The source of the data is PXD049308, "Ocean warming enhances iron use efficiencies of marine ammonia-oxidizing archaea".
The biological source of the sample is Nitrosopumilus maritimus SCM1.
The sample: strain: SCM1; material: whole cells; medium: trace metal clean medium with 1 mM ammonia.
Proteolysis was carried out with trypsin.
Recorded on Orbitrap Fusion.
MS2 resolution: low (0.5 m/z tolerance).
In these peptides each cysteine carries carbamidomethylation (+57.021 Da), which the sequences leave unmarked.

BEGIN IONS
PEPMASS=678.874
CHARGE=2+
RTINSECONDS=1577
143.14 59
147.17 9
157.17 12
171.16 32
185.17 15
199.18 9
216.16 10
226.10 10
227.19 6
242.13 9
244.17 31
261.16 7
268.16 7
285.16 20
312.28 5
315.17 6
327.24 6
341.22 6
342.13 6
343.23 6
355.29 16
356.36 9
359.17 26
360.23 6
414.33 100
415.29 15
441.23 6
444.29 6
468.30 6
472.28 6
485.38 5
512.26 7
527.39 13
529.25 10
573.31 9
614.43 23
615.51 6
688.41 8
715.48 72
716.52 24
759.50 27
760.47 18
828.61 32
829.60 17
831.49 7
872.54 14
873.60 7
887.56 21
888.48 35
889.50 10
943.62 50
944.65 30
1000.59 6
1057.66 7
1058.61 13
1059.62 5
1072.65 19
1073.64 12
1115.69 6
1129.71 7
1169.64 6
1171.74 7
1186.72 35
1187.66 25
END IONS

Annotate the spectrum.
| m/z | ion |
|---|---|
| 143.14 | a2 |
| 147.17 | y1 |
| 171.16 | b2 |
| 268.16 | b3-NH3 |
| 285.16 | b3 |
| 414.33 | y4 |
| 415.29 | y4 13C |
| 472.28 | y9²⁺ |
| 512.26 | b5-NH3 |
| 527.39 | y5 |
| 529.25 | b5 |
| 614.43 | y6 |
| 615.51 | y6 13C |
| 715.48 | y7 |
| 716.52 | y7 13C |
| 828.61 | y8 |
| 829.60 | y8 13C |
| 943.62 | y9 |
| 944.65 | y9 13C |
| 1072.65 | y10 |
| 1073.64 | y10 13C |
| 1169.64 | y11-NH3 |
| 1186.72 | y11 |
| 1187.66 | y11 13C |

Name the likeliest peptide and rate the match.
AVNEDITSLPGIK (0.99)

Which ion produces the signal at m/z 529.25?
The identity of the m/z 529.25 peak is b5: the first 5 residues (AVNED), charge 1+.

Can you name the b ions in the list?
b2, b3 and b5.

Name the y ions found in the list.
y1, y4, y5, y6, y7, y8, y9, y10 and y11.